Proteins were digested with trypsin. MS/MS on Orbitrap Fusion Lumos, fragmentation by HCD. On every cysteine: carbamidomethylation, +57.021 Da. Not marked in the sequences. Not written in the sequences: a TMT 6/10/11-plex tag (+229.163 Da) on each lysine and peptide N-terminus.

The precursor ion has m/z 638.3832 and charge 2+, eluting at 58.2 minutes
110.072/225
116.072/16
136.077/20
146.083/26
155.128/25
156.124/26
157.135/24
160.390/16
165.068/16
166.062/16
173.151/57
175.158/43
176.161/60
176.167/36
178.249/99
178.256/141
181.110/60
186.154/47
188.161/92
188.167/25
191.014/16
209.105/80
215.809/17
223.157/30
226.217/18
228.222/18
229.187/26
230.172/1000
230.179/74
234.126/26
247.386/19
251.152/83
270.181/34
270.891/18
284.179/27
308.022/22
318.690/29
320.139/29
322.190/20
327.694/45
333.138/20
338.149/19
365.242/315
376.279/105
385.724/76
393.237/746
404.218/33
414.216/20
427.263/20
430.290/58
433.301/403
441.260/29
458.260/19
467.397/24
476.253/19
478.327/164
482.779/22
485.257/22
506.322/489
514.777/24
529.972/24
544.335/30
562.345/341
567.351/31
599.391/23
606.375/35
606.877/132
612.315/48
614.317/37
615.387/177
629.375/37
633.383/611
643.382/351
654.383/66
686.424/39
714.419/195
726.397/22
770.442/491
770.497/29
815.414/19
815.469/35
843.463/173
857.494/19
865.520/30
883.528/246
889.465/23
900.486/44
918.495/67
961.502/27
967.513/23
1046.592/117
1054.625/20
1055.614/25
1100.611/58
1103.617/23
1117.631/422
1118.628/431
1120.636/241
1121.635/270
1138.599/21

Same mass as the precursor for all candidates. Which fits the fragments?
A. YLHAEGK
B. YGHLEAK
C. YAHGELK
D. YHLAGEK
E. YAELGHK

A, which is YLHAEGK. Ion types: b and y; matched: 13 for A, 4 for B, 4 for C, 8 for D and 4 for E.

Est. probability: 0.99
Explained peaks: {"110.07": "immonium H", "136.08": "immonium Y", "181.11": "int. HA-28", "209.11": "int. HA", "223.16": "int. LH-28", "230.17": "whole tag", "251.15": "int. LH", "320.14": "int. HAE-18", "322.19": "int. LHA", "338.15": "int. HAE", "365.24": "a1", "376.28": "y1", "385.72": "y5(2+)", "393.24": "b1", "433.30": "y2", "478.33": "a2", "506.32": "b2", "544.34": "y3-18", "562.35": "y3", "615.39": "a3", "629.38": "prec-18(2+)", "633.38": "y4", "643.38": "b3", "686.42": "a4", "714.42": "b4", "770.44": "y5", "815.47": "a5", "843.46": "b5", "865.52": "y6-18", "883.53": "y6", "900.49": "b6"}